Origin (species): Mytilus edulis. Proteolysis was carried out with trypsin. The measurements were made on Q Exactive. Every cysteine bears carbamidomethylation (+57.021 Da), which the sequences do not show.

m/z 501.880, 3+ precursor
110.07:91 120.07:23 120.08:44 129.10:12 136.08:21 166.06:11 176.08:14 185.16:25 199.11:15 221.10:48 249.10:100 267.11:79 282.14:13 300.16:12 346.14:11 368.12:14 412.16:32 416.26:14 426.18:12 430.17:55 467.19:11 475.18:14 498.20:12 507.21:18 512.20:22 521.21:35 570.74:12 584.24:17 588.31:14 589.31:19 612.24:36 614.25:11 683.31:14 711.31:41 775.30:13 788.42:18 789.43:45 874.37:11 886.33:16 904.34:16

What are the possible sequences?
EHYPFDDHVPM[Oxidation]T
Confidence: confident

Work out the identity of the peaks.
y1 120.07, b2 267.11, b3 430.17, b7 904.34, b8 2+ 521.21, b9 2+ 570.74, y3-CH4SO 300.16, y3-H2O 346.14, b2-H2O 249.10, b3-H2O 412.16, b7-H2O 886.33, b8-H2O 2+ 512.20, internal DDH 368.12, internal DDHV 467.19, internal PFDD 475.18, internal PFDDH 612.24, internal PFDDHV 711.31, Imm-H 110.07, Imm-F 120.08, Imm-Y 136.08

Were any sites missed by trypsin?
No, none.